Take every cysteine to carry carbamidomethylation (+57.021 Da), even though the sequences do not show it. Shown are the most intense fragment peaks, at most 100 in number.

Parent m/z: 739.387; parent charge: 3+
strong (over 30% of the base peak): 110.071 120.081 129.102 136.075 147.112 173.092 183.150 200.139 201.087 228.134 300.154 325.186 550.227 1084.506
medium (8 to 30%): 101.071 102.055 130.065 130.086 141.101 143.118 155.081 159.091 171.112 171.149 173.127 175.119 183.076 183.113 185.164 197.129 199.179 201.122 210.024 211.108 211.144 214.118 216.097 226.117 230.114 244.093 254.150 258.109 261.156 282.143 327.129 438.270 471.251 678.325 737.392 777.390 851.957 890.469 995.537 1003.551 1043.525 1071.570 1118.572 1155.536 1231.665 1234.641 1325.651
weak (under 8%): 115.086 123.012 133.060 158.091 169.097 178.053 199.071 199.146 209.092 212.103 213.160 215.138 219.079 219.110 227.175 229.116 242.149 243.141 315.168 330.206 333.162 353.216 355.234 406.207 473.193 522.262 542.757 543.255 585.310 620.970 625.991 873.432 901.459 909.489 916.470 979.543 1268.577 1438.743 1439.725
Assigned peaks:
129.102: y1-H2O
201.087: b2
173.092: a2
300.154: b3
147.112: y1
550.227: y4
678.325: y5
183.076: b2-H2O
777.390: y6
101.071: Imm-Q
1118.572: y9
890.469: y7
282.143: b3-H2O
102.055: a1
130.086: y1-NH3
261.156: y2
851.957: y14^2
1231.665: y10
737.392: y12^2
1003.551: y8
Possible identities:
1) EAVVN(+0.98)TQELLDLLVKCENK	0.90
2) EAVVNTQ(+0.98)ELLDLLVKCENK	0.05
The peaks do not settle the modification site.
Modified residues: deamidation on N5 | Molecular formula: C95H162N24O34S | Matched intensity: 34% | Protein match: Pre-mRNA-processing-splicing factor 8 (PRPF8, Q6P2Q9) | Residues: 1276-1294 | Species: Homo sapiens

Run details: The sample material stems from Homo sapiens. Recorded for this sample: material: colon tissue; method: LC-MS/MS, Q Exactive HF. The protease here was trypsin. Fragmented by HCD.